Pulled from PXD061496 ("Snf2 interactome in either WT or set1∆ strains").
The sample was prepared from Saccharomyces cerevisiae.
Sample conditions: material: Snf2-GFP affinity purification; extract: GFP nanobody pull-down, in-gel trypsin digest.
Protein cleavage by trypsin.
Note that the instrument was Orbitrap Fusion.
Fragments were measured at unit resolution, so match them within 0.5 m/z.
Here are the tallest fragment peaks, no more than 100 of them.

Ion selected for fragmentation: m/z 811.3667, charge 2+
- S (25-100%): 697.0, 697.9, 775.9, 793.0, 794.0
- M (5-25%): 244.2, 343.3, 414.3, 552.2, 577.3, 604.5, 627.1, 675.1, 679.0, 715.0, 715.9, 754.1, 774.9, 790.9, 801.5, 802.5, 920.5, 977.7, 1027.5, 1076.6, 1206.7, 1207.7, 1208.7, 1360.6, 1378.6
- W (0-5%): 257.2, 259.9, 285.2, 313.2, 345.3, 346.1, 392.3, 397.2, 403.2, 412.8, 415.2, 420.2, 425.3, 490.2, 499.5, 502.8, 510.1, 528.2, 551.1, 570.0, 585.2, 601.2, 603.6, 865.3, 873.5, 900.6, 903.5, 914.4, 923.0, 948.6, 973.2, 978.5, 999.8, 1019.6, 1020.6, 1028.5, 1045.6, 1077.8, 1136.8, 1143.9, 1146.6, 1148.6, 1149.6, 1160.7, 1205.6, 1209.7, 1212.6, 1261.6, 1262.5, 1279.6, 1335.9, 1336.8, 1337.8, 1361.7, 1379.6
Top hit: [Carbamidomethyl]-EASEEVDDLSM[Oxidation]VPK, long shot / E[Carbamidomethyl]ASEEVDDLSM[Oxidation]VPK, long shot
Localization is not certain.
Fragment assignments (best match): 244.2 y2, 343.3 y3, 490.2 y4, 577.3 y5, 585.2 b5-18, 914.4 b8-18, 920.5 y8, 1019.6 y9, 1020.6 y9 13C, 1027.5 b9-18, 1028.5 b9-18 13C, 1045.6 b9, 1360.6 b12-18, 1361.7 b12-18 13C, 1378.6 b12, 1379.6 b12 13C